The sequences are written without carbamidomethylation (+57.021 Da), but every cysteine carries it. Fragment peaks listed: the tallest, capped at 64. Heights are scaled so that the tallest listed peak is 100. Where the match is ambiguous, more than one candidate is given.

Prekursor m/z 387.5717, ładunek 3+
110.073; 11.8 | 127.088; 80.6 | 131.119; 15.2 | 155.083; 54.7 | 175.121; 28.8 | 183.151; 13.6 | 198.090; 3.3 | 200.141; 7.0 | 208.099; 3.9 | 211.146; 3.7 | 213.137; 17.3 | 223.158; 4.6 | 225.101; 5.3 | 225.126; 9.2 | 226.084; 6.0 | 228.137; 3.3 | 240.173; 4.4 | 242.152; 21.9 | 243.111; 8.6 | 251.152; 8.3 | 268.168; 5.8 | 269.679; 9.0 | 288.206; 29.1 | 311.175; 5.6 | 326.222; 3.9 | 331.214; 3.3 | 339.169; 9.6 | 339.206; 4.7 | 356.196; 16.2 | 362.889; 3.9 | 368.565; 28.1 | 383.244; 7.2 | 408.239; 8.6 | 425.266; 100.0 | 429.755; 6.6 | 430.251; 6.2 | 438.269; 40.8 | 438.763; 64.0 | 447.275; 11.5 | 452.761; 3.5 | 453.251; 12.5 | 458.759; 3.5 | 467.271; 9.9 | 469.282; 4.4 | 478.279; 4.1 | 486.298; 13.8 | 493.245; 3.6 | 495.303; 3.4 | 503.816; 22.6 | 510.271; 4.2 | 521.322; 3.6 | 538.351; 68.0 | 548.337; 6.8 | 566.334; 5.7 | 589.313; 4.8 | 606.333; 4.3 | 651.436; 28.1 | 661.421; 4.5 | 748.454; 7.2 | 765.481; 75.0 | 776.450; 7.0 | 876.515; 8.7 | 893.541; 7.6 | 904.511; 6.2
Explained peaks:
immonium H	110.073
a2	127.088
b2	155.083
y1	175.121
int. PL-CO	183.151
int. NL-CO	200.141
int. PL	211.146
y3^2+	213.137
int. LH-CO	223.158
int. NL	228.137
a3	240.173
int. LQ	242.152
int. QN	243.111
int. LH	251.152
b3	268.168
y4^2+	269.679
y2	288.206
y5^2+	326.222
int. PLQ	339.206
int. LQN	356.196
y9^3+	368.565
y6^2+	383.244
y3-NH3	408.239
y3	425.266
y7-NH3^2+	438.763
y7^2+	447.275
int. PLQN	453.251
int. LQNL	469.282
int. NLLH	478.279
b5-NH3	493.245
y8-NH3^2+	495.303
y8^2+	503.816
b5	510.271
y4-NH3	521.322
y4	538.351
int. PLQNL	566.334
b6-NH3	606.333
y5	651.436
y6-NH3	748.454
y6	765.481
y7-NH3	876.515
y7	893.541
First choice: GPLQNLLHIR (near certain, 99%)
Mods: none
Elemental formula: C52H89N17O13
Precursor mass error: +9.2 ppm
Share of listed intensity explained: 82%
Protein match: Glycosylated lysosomal membrane protein (GLMP, Q8WWB7)
Residues: 51-60
Protein's organism: Homo sapiens
Observed mass: 1159.693 Da
Residues whose order the peaks leave open: none

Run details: Species sampled: Homo sapiens. Fragmentation was carried out by HCD.